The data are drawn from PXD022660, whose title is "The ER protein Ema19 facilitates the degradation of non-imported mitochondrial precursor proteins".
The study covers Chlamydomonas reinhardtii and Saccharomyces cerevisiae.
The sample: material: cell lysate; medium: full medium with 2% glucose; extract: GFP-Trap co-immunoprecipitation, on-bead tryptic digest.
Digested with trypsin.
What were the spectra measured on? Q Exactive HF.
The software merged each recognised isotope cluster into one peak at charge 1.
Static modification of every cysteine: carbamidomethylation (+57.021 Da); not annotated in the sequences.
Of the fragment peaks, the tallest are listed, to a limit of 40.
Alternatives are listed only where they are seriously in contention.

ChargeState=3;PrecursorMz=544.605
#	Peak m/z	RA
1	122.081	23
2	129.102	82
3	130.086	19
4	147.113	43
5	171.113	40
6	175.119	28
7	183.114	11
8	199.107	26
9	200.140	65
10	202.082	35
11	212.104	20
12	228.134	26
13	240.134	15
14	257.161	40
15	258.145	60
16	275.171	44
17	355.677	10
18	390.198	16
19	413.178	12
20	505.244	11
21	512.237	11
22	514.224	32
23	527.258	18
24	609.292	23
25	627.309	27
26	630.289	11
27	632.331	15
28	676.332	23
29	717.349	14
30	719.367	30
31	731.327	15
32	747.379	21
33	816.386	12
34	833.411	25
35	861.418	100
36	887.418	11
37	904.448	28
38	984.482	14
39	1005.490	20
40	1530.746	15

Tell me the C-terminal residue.
K, lysine.

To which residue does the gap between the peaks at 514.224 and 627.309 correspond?
The two peaks differ by 113.085; this matches leucine or isoleucine (L/I), residue mass 113.084.

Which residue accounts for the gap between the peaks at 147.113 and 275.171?
A gap of 128.058 fits glutamine (Q), residue mass 128.059.

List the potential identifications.
TPNSNLTANSNKDQK, 99%

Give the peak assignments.
129.102 y1-H2O, 130.086 y1-NH3, 147.113 y1, 171.113 a2, 199.107 b2, 200.140 internal-NL-CO, 202.082 internal-NS, 212.104 internal-PN, 228.134 internal-NL, 257.161 y2-H2O, 258.145 y2-NH3, 275.171 y2, 390.198 y3, 413.178 internal-PNSN, 514.224 b5, 609.292 b6-H2O, 627.309 b6, 632.331 y5, 717.349 y13²⁺, 719.367 y6, 816.386 y7-NH3, 833.411 y7, 887.418 y8-NH3, 904.448 y8, 1005.490 y9, 1530.746 y14

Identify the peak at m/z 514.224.
The peak at m/z 514.224 comes from b5, that is, the first 5 residues (TPNSN), charge 1+.

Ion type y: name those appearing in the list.
y1, y2, y3, y5, y6, y7, y8, y9, y13 and y14.

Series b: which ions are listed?
b2, b5 and b6.